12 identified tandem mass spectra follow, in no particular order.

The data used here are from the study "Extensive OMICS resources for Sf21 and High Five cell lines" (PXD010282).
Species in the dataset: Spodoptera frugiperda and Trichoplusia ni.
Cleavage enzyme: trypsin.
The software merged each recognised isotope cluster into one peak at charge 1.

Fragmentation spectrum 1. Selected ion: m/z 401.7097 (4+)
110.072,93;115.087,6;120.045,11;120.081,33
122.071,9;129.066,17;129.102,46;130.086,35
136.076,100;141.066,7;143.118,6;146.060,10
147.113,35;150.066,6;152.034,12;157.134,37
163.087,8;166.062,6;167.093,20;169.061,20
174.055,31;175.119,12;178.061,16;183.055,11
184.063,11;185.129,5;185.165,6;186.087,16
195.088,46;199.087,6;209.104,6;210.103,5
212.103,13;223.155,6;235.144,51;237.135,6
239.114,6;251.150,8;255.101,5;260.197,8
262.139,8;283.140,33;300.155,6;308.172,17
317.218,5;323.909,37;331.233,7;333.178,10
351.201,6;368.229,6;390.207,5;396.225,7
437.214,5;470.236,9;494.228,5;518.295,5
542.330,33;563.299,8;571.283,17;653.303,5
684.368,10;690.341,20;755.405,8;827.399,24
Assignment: AIGHLADVHGDNSGLK
Estimated confidence: fairly high
Modifications: none
Elemental formula: C68H110N22O23
Precursor mass error: -1.1 ppm
Share of listed intensity explained: 31%
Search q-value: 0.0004
Peak annotations: imm H at 110.072, y1-H2O at 129.102, a2 at 157.134, y1 at 147.113, y1-NH3 at 130.086, y8 at 827.399, y7 at 690.341, IGH internal at 308.172, y2 at 260.197, LAD internal at 300.155, y3 at 317.218, b2 at 185.129, HLAD internal at 437.214, y5 at 518.295

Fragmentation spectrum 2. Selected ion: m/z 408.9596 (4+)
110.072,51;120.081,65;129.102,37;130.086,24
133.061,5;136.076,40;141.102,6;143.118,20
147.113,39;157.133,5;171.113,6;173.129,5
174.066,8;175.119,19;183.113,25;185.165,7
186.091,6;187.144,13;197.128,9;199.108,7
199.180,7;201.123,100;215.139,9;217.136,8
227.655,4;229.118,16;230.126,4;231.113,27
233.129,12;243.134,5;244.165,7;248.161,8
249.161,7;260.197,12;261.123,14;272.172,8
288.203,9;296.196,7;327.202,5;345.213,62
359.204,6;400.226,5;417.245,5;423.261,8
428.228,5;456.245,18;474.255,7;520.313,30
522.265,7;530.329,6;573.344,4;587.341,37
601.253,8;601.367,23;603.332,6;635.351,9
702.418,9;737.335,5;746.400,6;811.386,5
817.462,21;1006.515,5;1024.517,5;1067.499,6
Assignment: QFGIYHTEHPYIK
Estimated confidence: fairly high
Modifications: none
Elemental formula: C78H109N19O20
Precursor mass error: -0.2 ppm
Share of listed intensity explained: 33%
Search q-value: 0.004
Peak annotations: imm F at 120.081, imm H at 110.072, imm Y at 136.076, y1 at 147.113, y1-H2O at 129.102, y4 at 520.313, y1-NH3 at 130.086, y2 at 260.197, y3 at 423.261, y8 at 1024.517, b4-H2O at 428.228, y8-H2O at 1006.515

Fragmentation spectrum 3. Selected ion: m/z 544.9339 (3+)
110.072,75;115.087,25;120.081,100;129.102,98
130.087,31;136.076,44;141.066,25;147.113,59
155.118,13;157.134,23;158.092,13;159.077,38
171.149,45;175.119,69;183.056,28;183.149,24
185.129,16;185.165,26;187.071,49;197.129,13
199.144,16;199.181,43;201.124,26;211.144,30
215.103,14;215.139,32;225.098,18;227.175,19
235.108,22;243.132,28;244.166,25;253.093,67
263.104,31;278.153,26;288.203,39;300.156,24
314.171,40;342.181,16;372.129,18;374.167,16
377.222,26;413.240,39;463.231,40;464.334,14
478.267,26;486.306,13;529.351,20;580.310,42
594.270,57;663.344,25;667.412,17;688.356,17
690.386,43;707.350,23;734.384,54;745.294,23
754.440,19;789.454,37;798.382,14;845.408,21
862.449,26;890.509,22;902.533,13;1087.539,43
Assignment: DHPLMLQAM[Oxidation]YELR
Estimated confidence: high
Modifications: oxidation on M9
Elemental formula: C71H113N19O21S2
Precursor mass error: -0.1 ppm
Share of listed intensity explained: 28%
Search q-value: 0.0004
Peak annotations: imm H at 110.072, y1 at 175.119, b2 at 253.093, b5 at 594.270, y6-CH4SO at 734.384, imm Y at 136.076, y4 at 580.310, b4 at 463.231, y2 at 288.203, y5-CH4SO at 663.344, b6 at 707.350, a2 at 225.098, y6 at 798.382, y1-NH3 at 158.092

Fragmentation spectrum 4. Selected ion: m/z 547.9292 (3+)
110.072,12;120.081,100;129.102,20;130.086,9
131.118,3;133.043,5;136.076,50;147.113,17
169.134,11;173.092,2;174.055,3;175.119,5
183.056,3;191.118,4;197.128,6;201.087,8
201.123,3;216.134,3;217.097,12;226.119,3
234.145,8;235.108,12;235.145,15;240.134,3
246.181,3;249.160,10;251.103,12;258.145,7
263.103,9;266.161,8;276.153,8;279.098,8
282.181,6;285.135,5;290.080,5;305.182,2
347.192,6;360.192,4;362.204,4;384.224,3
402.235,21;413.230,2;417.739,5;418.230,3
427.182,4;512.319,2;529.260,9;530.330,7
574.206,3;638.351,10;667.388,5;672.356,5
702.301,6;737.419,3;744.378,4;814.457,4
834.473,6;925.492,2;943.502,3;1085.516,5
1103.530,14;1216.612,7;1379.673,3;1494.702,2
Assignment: FDYLC[Carbamidomethyl]EFHKPASK
Estimated confidence: high
Modifications: carbamidomethylation on C5
Elemental formula: C76H108N18O21S
Precursor mass error: +0.0 ppm
Share of listed intensity explained: 67%
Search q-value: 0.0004
Peak annotations: imm F at 120.081, imm Y at 136.076, y4 at 402.235, y1-H2O at 129.102, y1 at 147.113, y9 at 1103.530, DY-CO internal at 251.103, a2 at 235.108, imm H at 110.072, b2 at 263.103, y1-NH3 at 130.086, HK internal at 266.161, y2 at 234.145, DY internal at 279.098, y5 at 530.330, y10 at 1216.612, C[Carbamidomethyl]E internal at 290.080, imm C(cam) at 133.043, y6 at 667.388, FH internal at 285.135, y9-H2O at 1085.516, y7 at 814.457, y2-H2O at 216.134, y8 at 943.502, y11 at 1379.673, y4-H2O at 384.224, C[Carbamidomethyl]EFH internal at 574.206, y5-H2O at 512.319, y3 at 305.182, FHK internal at 413.230, y8-H2O at 925.492, y12 at 1494.702

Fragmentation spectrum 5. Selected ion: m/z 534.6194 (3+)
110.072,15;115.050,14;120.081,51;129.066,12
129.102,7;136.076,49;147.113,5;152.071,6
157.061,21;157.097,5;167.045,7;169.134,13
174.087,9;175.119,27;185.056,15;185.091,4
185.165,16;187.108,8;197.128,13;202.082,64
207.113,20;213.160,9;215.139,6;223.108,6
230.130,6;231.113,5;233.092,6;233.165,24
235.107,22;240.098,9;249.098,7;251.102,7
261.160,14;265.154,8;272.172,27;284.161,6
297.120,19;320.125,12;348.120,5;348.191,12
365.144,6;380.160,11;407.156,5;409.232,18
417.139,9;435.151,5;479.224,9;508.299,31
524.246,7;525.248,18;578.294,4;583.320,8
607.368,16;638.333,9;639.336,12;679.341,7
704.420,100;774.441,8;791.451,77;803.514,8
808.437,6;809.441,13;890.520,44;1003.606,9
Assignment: SNYSFIVSPVVHPR
Estimated confidence: high
Modifications: none
Elemental formula: C74H112N20O20
Precursor mass error: +0.1 ppm
Share of listed intensity explained: 73%
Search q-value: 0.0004
Peak annotations: y6 at 704.420, y7 at 791.451, b2 at 202.082, imm F at 120.081, imm Y at 136.076, y8 at 890.520, y4 at 508.299, y1 at 175.119, y2 at 272.172, FI-CO internal at 233.165, SF internal at 235.107, SF-CO internal at 207.113, y3 at 409.232, y5 at 607.368, IV-CO internal at 185.165, b2-NH3 at 185.056, imm H at 110.072, FI internal at 261.160, PV internal at 197.128, PV-CO internal at 169.134, SFI internal at 348.191, y9 at 1003.606, IV internal at 213.160, a2 at 174.087, VS internal at 187.108, YS internal at 251.102, b3 at 365.144, YS-CO internal at 223.108, YS-H2O internal at 233.092, VSP internal at 284.161, b3-NH3 at 348.120, SP-CO internal at 157.097, b4-NH3 at 435.151, SP internal at 185.091

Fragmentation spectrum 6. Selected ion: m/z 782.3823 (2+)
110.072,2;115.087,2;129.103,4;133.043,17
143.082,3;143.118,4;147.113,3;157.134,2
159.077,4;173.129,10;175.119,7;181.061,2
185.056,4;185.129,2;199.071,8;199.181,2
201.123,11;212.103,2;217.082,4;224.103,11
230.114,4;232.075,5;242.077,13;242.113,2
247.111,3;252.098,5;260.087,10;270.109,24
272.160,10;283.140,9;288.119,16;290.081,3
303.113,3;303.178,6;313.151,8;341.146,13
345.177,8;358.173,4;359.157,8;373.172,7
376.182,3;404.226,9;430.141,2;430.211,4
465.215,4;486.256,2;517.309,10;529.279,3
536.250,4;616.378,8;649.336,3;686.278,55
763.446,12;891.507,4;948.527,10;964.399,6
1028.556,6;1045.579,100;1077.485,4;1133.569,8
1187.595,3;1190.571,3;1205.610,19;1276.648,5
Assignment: ESAAC[Carbamidomethyl]PGQFVLTGAR
Estimated confidence: high
Modifications: carbamidomethylation on C5
Elemental formula: C66H106N20O22S
Precursor mass error: -0.7 ppm
Share of listed intensity explained: 61%
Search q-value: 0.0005
Peak annotations: y10 at 1045.579, b3-H2O at 270.109, y11 at 1205.610, imm C(cam) at 133.043, b3 at 288.119, b4-H2O at 341.146, y7 at 763.446, y5 at 517.309, LTG internal at 272.160, y9 at 948.527, PGQ internal at 283.140, y4 at 404.226, b4 at 359.157, b2-H2O at 199.071, y6 at 616.378, y1 at 175.119, y3 at 303.178, y10-NH3 at 1028.556, y12 at 1276.648, AC[Carbamidomethyl] internal at 232.075, PGQF internal at 430.211, SAA internal at 230.114, y8 at 891.507, b2 at 217.082, SA internal at 159.077, PGQFV internal at 529.279, AA internal at 143.082, y11-H2O at 1187.595, AAC[Carbamidomethyl] internal at 303.113, AA-CO internal at 115.087, SAA-H2O internal at 212.103

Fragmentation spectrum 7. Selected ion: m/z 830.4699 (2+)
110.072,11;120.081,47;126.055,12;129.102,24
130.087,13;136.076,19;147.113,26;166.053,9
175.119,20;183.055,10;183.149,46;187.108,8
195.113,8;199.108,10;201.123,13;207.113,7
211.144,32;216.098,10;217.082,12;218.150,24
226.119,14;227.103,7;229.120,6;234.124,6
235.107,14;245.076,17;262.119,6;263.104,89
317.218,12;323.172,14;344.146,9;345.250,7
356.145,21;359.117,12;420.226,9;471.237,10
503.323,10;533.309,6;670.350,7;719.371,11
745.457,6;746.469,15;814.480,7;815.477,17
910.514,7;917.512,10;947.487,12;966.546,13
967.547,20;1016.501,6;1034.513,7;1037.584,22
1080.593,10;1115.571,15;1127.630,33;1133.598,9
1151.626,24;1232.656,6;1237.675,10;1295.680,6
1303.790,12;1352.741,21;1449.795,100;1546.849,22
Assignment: LPPPQPLADIDSVVAK
Estimated confidence: high
Modifications: none
Elemental formula: C76H126N18O23
Precursor mass error: +0.6 ppm
Share of listed intensity explained: 41%
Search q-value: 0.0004
Peak annotations: y14 at 1449.795, a2 at 183.149, y11 at 1127.630, b2 at 211.144, y1 at 147.113, y1-H2O at 129.102, y2 at 218.150, y15 at 1546.849, y13 at 1352.741, PPQ internal at 323.172, y1-NH3 at 130.087, y2-NH3 at 201.123, y3 at 317.218, y12-H2O at 1237.675, y5 at 503.323, DID internal at 344.146, PPPQ internal at 420.226, b8 at 814.480, b5 at 533.309

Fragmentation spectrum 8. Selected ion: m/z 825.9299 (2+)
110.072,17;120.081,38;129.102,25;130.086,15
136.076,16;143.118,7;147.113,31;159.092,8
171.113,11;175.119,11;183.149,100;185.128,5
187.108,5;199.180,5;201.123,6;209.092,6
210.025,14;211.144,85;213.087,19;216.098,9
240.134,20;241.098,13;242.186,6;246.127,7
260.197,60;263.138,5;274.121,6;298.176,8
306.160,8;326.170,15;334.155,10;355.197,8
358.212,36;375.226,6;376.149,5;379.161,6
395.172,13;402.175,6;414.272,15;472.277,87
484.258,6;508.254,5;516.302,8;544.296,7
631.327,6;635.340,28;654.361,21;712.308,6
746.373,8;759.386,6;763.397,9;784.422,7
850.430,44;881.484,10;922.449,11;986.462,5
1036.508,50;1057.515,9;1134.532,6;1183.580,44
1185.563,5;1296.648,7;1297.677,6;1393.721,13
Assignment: GSIPLFWSQYPDIK
Estimated confidence: high
Modifications: none
Elemental formula: C80H115N17O21
Precursor mass error: -0.1 ppm
Share of listed intensity explained: 78%
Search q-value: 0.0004
From protein: Phosphatidylinositol-3-phosphatase SAC1 (LOC118277110, A0A9R0DFT6)
Residues: 261-274
Peak annotations: IP-CO internal at 183.149, y4 at 472.277, IP internal at 211.144, y2 at 260.197, y8 at 1036.508, y7 at 850.430, y9 at 1183.580, imm F at 120.081, PLF internal at 358.212, y1 at 147.113, y5 at 635.340, y1-H2O at 129.102, b3-H2O at 240.134, PD internal at 213.087, imm Y at 136.076, PDI internal at 326.170, y1-NH3 at 130.086, y11 at 1393.721, FW internal at 334.155, SQ internal at 216.098, y6 at 763.397, y6-NH3 at 746.373, b4 at 355.197, SIP internal at 298.176, FW-CO internal at 306.160, imm W at 159.092, PLFW internal at 544.296, PLFWSQ internal at 759.386, SI internal at 201.123, WS internal at 274.121, y2-H2O at 242.186, PLFWS internal at 631.327, y3 at 375.226, SQY internal at 379.161, WSQ internal at 402.175, YPD internal at 376.149

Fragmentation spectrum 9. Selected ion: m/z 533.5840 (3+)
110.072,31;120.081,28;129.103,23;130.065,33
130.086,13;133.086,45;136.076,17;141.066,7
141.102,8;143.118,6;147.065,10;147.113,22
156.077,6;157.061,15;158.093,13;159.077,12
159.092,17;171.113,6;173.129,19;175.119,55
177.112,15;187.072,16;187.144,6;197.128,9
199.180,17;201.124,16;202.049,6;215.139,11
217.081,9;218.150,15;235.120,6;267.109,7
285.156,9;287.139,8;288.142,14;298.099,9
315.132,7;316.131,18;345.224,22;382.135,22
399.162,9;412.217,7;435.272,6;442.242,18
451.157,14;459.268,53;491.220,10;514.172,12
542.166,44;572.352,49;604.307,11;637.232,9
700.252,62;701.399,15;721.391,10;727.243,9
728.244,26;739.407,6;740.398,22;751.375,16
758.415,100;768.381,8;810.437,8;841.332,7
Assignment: DEHC[Carbamidomethyl]WIGELNGLR
Estimated confidence: high
Modifications: carbamidomethylation on C4
Elemental formula: C68H103N21O22S
Precursor mass error: -0.3 ppm
Share of listed intensity explained: 55%
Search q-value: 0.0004
Peak annotations: y7 at 758.415, a5 at 700.252, y1 at 175.119, y4 at 459.268, y5 at 572.352, b4 at 542.166, imm H at 110.072, b5 at 728.244, y7-H2O at 740.398, b3 at 382.135, y3 at 345.224, y4-NH3 at 442.242, imm W at 159.092, GE internal at 187.072, y6 at 701.399, y1-NH3 at 158.093, GE-CO internal at 159.077, a4 at 514.172, LNG internal at 285.156, HC[Carbamidomethyl] internal at 298.099, a2 at 217.081, b6 at 841.332, EH internal at 267.109, IG internal at 171.113, IG-CO internal at 143.118

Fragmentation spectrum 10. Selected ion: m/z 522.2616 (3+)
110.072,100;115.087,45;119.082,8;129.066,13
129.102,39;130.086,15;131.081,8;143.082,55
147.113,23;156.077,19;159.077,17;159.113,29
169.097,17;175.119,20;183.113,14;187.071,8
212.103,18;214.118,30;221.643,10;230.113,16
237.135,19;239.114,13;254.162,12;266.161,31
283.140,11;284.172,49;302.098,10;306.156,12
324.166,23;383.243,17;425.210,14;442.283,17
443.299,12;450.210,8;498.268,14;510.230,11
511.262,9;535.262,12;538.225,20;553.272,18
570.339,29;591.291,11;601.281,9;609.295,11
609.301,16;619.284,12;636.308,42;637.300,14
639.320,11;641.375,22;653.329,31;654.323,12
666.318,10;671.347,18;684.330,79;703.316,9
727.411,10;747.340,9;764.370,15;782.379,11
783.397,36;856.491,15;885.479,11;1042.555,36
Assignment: SVHTQTQVGEDVHK
Estimated confidence: high
Modifications: none
Elemental formula: C65H105N21O24
Precursor mass error: -0.7 ppm
Share of listed intensity explained: 57%
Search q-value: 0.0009
Peak annotations: imm H at 110.072, y6 at 684.330, y2 at 284.172, b6-H2O at 636.308, y1-H2O at 129.102, y7 at 783.397, y2-H2O at 266.161, a2 at 159.113, b3 at 324.166, y1 at 147.113, VH internal at 237.135, TQ-H2O internal at 212.103, b5 at 553.272, y3 at 383.243, GE-CO internal at 159.077, b2-H2O at 169.097, TQ internal at 230.113, y5-H2O at 609.301, y1-NH3 at 130.086, b7-H2O at 764.370, b6-NH3 at 637.300, y4 at 498.268, b4 at 425.210, HT internal at 239.114, b5-H2O at 535.262, b3-H2O at 306.156, b6 at 654.323, b7 at 782.379, GED internal at 302.098, y6-H2O at 666.318, GE internal at 187.071

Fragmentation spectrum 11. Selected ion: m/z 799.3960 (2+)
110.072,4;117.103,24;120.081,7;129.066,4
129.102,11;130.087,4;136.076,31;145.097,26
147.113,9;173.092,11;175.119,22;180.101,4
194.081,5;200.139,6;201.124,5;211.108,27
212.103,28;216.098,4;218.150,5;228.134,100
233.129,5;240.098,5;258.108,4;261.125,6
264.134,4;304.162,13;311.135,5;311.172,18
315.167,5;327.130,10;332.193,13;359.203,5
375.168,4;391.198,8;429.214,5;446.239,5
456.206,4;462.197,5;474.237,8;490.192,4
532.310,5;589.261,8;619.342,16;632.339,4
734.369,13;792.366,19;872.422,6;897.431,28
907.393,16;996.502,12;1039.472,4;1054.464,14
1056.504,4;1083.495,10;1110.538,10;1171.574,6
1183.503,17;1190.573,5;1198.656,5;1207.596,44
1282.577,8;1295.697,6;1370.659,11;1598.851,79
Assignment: VQYPNVYDSSINAK
Estimated confidence: high
Modifications: none
Elemental formula: C71H108N18O24
Precursor mass error: -0.6 ppm
Share of listed intensity explained: 54%
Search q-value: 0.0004
Peak annotations: b2 at 228.134, y11 at 1207.596, imm Y at 136.076, y8 at 897.431, PN internal at 212.103, b2-NH3 at 211.108, PNV internal at 311.172, y6 at 619.342, y3 at 332.193, y7 at 734.369, y9 at 996.502, y1-H2O at 129.102, y12 at 1370.659, y10 at 1110.538, y1 at 147.113, b3 at 391.198, YPNV internal at 474.237, PNVYD internal at 589.261, a2 at 200.139, YP internal at 261.125, y2 at 218.150, y3-NH3 at 315.167, YP-CO internal at 233.129, y5 at 532.310, y11-NH3 at 1190.573, y2-NH3 at 201.124, YPN internal at 375.168, y1-NH3 at 130.087

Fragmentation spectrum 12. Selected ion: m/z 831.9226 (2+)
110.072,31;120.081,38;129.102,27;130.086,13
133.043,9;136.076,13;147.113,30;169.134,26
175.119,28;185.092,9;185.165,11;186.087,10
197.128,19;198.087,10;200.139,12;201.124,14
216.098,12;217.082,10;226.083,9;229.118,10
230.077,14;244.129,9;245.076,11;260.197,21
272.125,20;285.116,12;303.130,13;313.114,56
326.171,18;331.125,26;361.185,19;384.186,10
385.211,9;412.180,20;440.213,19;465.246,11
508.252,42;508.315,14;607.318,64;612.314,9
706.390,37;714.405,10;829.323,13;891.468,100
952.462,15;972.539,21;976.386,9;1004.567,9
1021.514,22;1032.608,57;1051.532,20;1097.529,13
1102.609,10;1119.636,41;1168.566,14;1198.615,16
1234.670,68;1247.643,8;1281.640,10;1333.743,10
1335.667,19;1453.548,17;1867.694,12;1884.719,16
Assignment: VDIHFVSDFDEVLK
Estimated confidence: fairly high
Modifications: none
Elemental formula: C77H115N17O24
Precursor mass error: +0.3 ppm
Share of listed intensity explained: 18%
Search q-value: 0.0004
Peak annotations: imm F at 120.081, imm H at 110.072, y1 at 147.113, y1-H2O at 129.102, y2 at 260.197, y9 at 1051.532, y11 at 1335.667, y8 at 952.462, y1-NH3 at 130.086, b4 at 465.246, b5 at 612.314